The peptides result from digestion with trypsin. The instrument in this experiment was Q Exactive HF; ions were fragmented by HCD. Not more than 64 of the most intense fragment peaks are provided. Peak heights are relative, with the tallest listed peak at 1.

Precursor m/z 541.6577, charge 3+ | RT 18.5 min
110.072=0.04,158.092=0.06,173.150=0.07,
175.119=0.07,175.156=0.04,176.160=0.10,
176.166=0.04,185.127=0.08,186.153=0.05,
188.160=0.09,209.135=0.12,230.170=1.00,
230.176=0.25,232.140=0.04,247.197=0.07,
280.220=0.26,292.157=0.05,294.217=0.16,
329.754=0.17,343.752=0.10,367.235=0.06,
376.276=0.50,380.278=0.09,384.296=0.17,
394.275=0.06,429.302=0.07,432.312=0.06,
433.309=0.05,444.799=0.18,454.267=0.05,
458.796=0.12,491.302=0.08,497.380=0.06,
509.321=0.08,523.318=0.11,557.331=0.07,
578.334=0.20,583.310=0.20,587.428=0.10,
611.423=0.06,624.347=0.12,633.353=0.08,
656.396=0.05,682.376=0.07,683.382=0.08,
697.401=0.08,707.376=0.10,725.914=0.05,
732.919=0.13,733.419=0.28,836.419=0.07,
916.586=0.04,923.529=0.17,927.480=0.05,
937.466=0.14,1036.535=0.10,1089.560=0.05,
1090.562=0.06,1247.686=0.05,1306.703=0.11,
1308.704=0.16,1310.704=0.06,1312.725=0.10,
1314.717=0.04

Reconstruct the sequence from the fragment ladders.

For precursor m/z 541.6577 and charge 3+: neutral mass 1621.951 Da.

y ions in order from the C-terminus, measured from water plus a proton (19.018):
y1 376.276: +357.258 = K(+229.16)
y2 491.302: +115.026 = D
y3 578.334: +87.032 = S
y4 707.376: +129.042 = E
y5 836.419: +129.043 = E
y6 937.466: +101.047 = T
y7 1036.535: +99.069 = V
Subtracting the last y ion from MH+: 586.42 = K(+229.16) with the terminal +229.16

b ions: N-terminus first, starting mass one proton (1.007):
b1 587.428: +586.421 = K(+229.16) with the terminal +229.16
b? 916.586: +329.158 = a gap, not read here
b? 1247.686: +331.100 = a gap, not read here
Mass difference, last b ion to MH+ minus H2O: 357.26 = K(+229.16)

Sequence matched: [+229.1629]-K[+229.1629]VTEESDK[+229.1629] (theoretical mass 1621.950 Da).

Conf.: 99%
Assignments: 376.276 = y1, 491.302 = y2, 578.334 = y3, 707.376 = y4, 836.419 = y5, 937.466 = y6, 1036.535 = y7, 587.428 = b1, 294.217 = b1²⁺, 343.752 = b2²⁺, 394.275 = b3²⁺, 916.586 = b4, 458.796 = b4²⁺, 523.318 = b5²⁺, 1247.686 = b7, 624.347 = b7²⁺, 230.170 = cleaved tag